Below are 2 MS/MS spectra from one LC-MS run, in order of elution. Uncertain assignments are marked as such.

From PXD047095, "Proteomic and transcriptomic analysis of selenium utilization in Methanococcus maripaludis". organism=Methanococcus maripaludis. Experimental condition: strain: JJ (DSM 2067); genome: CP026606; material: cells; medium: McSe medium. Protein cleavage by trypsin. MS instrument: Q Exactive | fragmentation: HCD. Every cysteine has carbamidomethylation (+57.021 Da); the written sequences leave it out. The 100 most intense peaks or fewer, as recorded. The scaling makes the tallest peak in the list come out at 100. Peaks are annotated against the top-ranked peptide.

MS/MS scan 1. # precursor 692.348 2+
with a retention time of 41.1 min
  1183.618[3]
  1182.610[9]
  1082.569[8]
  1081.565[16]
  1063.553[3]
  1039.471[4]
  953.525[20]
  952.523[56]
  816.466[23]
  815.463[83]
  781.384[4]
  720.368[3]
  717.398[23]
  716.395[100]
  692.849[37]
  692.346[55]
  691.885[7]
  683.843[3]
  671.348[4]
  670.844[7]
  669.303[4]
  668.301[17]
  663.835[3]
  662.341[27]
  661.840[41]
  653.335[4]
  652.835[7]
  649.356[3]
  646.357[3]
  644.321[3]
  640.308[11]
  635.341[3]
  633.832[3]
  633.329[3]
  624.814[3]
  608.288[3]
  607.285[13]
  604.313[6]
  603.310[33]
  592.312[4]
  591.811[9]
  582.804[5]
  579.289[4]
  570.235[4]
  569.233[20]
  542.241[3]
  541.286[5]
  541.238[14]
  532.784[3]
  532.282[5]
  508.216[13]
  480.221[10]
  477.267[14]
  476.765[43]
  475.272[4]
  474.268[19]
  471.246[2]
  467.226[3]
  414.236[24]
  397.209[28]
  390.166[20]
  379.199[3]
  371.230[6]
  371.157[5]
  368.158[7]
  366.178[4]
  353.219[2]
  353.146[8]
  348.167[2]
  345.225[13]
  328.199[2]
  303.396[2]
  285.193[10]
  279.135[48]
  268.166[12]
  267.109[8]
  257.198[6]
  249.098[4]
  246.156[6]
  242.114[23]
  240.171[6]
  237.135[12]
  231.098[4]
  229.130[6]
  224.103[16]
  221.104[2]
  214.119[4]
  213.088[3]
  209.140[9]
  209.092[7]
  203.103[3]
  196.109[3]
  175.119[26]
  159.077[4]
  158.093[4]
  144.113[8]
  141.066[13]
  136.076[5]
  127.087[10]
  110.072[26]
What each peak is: y1 at 175.119, y2 at 246.156, y3 at 345.225, y4 at 474.268, y5 at 603.310, y6 at 716.395, y7 at 815.463, y8 at 952.523, y8^2 at 476.765, y9 at 1081.565, y9^2 at 541.286, y10 at 1182.610, y10^2 at 591.811, b5 at 569.233, b6 at 668.301, b7 at 781.384, b9 at 1039.471, y1-NH3 at 158.093, y2-NH3 at 229.130, y3-NH3 at 328.199, y9-H2O at 1063.553, y9-H2O^2 at 532.282, y10-H2O^2 at 582.804, y11-H2O^2 at 633.329, a5 at 541.238, a6 at 640.308, parent^2 at 692.346, internal TT at 203.103, internal HV-CO at 209.140, internal TE-H2O at 213.088, internal TE at 231.098, internal HV at 237.135, internal EH-H2O at 249.098, internal EH at 267.109, internal EHV-H2O at 348.167, internal EHV at 366.178, internal TEH at 368.158, internal TEHV at 467.226, internal VIEE at 471.246, Imm-H at 110.072, y4 M+1 at 475.272, y8^2 M+1 at 477.267, y9-H2O^2 M+1 at 532.784, a5 M+1 at 542.241, b5 M+1 at 570.235, y10^2 M+1 at 592.312, y5 M+1 at 604.313, y11-H2O^2 M+1 at 633.832, b6 M+1 at 669.303, parent^2 M+1 at 692.849, y6 M+1 at 717.398, y7 M+1 at 816.466, y8 M+1 at 953.525, y9 M+1 at 1082.569, y10 M+1 at 1183.618
Putative peptide: [Carbamyl]-GTTEHVIEEVAR (80%); or other (20%)

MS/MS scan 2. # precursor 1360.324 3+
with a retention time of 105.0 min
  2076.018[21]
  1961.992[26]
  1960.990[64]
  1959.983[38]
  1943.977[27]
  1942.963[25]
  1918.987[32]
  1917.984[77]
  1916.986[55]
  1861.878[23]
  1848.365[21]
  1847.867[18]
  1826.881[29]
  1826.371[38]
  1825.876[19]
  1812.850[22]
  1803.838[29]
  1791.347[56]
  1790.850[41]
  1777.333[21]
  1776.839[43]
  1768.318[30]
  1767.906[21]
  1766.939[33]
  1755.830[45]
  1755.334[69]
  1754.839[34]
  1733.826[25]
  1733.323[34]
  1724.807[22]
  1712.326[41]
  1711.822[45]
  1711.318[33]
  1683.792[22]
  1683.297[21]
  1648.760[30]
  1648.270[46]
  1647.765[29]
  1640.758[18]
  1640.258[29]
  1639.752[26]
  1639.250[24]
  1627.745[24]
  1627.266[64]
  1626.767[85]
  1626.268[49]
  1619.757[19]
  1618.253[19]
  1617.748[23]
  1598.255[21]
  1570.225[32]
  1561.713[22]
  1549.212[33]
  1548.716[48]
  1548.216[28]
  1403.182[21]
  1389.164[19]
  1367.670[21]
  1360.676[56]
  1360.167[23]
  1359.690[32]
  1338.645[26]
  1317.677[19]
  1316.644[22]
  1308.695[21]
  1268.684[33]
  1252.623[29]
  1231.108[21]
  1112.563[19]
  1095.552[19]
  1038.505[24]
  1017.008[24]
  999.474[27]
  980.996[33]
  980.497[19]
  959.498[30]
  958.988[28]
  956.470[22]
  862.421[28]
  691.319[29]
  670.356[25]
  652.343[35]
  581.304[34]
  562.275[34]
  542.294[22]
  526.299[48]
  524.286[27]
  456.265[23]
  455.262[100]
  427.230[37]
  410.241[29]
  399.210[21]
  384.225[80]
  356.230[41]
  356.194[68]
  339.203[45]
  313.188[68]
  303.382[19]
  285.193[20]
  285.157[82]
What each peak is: y3 at 399.210, y4 at 562.275, y5 at 691.319, y7 at 956.470, y15 at 1916.986, y15^2 at 958.988, y31^2 at 1733.323, y32^2 at 1776.839, y34^2 at 1847.867, b4 at 313.188, b5 at 384.225, b6 at 455.262, b7 at 526.299, b9 at 670.356, b18 at 1619.757, y32-NH3^2 at 1768.318, b9-H2O at 652.343, a4 at 285.193, a5 at 356.230, internal AAAA at 285.157, b6 M+1 at 456.265, y15^2 M+1 at 959.498, y31^2 M+1 at 1733.826, y32^2 M+1 at 1777.333, y34^2 M+1 at 1848.365, y15 M+1 at 1917.984, y15 M+2 at 1918.987
Putative peptide: AAVAAAASGISVCM[Oxidation]ATGNSNAGVNGWYLSQLLHKEYHSR with an M+1 precursor (80%); or AAVAAAASGISVCM[Oxidation]ATGNSNAGVN[Deamidated]GWYLSQLLHKEYHSR (10%)
The extra dalton could be deamidation or an isotope peak.